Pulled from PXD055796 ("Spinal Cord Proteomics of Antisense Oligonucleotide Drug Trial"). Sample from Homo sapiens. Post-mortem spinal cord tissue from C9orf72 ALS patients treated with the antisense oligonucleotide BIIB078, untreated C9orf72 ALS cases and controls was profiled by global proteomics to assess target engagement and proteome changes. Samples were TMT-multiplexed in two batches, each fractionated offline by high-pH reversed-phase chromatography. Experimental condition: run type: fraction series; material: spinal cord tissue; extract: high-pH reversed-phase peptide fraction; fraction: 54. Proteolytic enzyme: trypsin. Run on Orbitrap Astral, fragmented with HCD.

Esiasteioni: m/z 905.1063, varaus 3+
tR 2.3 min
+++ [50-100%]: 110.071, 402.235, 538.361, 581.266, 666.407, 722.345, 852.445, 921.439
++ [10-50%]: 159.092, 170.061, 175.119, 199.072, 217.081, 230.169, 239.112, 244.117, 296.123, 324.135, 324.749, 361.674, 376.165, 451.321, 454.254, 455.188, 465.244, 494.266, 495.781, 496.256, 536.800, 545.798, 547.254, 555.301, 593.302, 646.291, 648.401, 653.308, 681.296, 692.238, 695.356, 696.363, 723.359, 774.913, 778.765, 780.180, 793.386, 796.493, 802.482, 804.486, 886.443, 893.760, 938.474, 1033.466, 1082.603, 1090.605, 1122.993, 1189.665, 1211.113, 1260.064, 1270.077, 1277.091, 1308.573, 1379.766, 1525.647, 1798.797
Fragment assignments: y1 +K(+304.21) at 451.32; y2 +S at 538.36; y3 +Q at 666.41; y4++ +H at 402.24; y6 +WT at 1090.61; y6++ at 545.80; y7 +V at 1189.67; b1 +(+304.21)-C(+57.02) at 465.24; b2 +Q at 593.30; b3 +E at 722.35; b4 +A at 793.39; b5 +Q at 921.44; b9 at 1308.57; y3-H2O at 648.40; y6-H2O++ at 536.80; b17-H2O++ at 1122.99; int SE-H2O at 199.07; int SE at 217.08; int TH at 239.11; imm H at 110.07; imm W at 159.09
Peptide candidates: {"(+304.21)-C(+57.02)QEAQNGSESEVWTHQSK(+304.21)": "99%"}
Modified residues: a TMTpro tag on the N-terminus, carbamidomethylation on C1 and a TMTpro tag on K18
Precursor error: -3.2 ppm
Explained intensity: 46%
Backbone bonds with an ion: 12 of 17
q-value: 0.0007
Neutral mass: 2712.297 Da
Residues whose order the peaks leave open: N6-E9, S10-E11, W13-T14